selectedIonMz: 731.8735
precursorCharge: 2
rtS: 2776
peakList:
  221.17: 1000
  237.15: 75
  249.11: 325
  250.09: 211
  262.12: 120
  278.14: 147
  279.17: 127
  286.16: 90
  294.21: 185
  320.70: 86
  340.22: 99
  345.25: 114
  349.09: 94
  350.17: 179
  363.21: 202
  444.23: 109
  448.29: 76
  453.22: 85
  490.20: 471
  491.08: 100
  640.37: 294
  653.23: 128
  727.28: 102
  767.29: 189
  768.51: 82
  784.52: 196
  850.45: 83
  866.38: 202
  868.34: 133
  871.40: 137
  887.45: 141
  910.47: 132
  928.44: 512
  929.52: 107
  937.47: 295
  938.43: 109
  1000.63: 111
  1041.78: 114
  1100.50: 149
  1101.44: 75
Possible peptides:
1) TFNYAVNYPVFK | 99%
Modified residues: none; Molecular formula: C72H99N15O18; Precursor mass error: +2.2 ppm; Bond coverage: 8 of 11; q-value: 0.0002; Order not fixed by the main ion series: T1-F2, P9-V10, F11-K12
Peak annotations: a2 at 221.17 | b2 at 249.11 | y2 at 294.21 | b3 at 363.21 | y4 at 490.20 | y4 13C at 491.08 | y5 at 653.23 | y6 at 767.29 | y7 at 866.38 | y8 at 937.47 | y8 13C at 938.43 | y9 at 1100.50 | y9 13C at 1101.44

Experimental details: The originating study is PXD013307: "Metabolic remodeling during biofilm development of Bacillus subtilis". The biological source of the sample is Bacillus subtilis subsp. subtilis NCIB 3610 = ATCC 6051 = DSM 10. Conditions of this sample: strain: NCIB 3610; material: pellicle biofilm cells; time: 32 h. Digestion was done with trypsin. Fragmentation was done with HCD. Fragment m/z values are accurate only to about 0.5.